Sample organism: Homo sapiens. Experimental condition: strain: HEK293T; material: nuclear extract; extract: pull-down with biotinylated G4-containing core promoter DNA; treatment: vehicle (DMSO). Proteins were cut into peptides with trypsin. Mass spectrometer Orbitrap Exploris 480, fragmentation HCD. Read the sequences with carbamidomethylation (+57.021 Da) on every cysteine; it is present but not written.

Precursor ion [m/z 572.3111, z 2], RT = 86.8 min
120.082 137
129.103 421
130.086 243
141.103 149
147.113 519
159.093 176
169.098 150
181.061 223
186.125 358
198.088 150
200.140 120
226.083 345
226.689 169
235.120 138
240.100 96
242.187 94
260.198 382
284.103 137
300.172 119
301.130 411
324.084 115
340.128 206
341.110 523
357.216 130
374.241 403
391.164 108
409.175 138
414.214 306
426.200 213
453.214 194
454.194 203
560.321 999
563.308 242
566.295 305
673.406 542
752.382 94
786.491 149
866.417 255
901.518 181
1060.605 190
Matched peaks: 147.113 = y1 +K; 260.198 = y2 +I; 374.241 = y3 +N; 560.321 = y4 +W; 673.406 = y5 +I; 786.491 = y6 +L; 901.518 = y7 +D; 129.103 = y1-H2O; 130.086 = y1-NH3; 242.187 = y2-H2O; 357.216 = y3-NH3; 226.083 = b2-NH3; 340.128 = b3-H2O; 341.110 = b3-NH3; 453.214 = b4-H2O; 454.194 = b4-NH3; 566.295 = b5-H2O; 752.382 = b6-H2O; 866.417 = b7-H2O; 563.308 = parent-H2O++; 300.172 = int IW; 301.130 = int WN; 414.214 = int IWN; 159.093 = imm W
Peptide candidates:
* QNDLIWNIK 0.99
Theoretical neutral mass: 1142.6084 Da; Bond coverage: 7 of 8; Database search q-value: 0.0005; Termini: one end was not made by the enzyme; Stretches of unproven order: Q1-N2